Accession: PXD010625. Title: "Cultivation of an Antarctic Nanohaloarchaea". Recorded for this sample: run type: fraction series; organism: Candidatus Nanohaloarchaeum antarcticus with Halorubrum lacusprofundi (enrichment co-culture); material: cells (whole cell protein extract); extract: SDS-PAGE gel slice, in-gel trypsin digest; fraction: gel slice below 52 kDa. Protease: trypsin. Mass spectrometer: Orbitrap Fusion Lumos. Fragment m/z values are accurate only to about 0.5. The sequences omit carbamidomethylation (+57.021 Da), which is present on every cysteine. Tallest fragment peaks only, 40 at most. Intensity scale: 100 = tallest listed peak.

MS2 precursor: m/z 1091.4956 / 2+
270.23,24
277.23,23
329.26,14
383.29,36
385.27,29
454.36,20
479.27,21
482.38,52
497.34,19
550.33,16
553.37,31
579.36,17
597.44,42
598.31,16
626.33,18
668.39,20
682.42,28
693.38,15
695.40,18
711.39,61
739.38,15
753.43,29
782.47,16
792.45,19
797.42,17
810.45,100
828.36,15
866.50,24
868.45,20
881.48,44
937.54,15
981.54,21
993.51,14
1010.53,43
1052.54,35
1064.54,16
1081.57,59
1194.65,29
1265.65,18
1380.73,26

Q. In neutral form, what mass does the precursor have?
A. Multiplying (m/z − 1.00728) by 2 gives a neutral mass of 2180.977 Da.

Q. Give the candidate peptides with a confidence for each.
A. NVDPGDLVAEALADYFESDAA [0.99]

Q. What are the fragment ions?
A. b3 329.26, b6 598.31, b7-H2O 693.38, b7 711.39, a8 782.47, b8-H2O 792.45, b8 810.45, b9 881.48, b10-NH3 993.51, b10 1010.53, b11-NH3 1064.54, b11 1081.57, b12 1194.65, b13 1265.65, b14 1380.73

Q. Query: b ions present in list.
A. b3, b6, b7, b8, b9, b10, b11, b12, b13 and b14.

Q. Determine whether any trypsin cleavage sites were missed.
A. No, none.

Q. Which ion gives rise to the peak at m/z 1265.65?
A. Peak m/z 1265.65 -> b13: the first 13 residues (NVDPGDLVAEALA), charge 1+.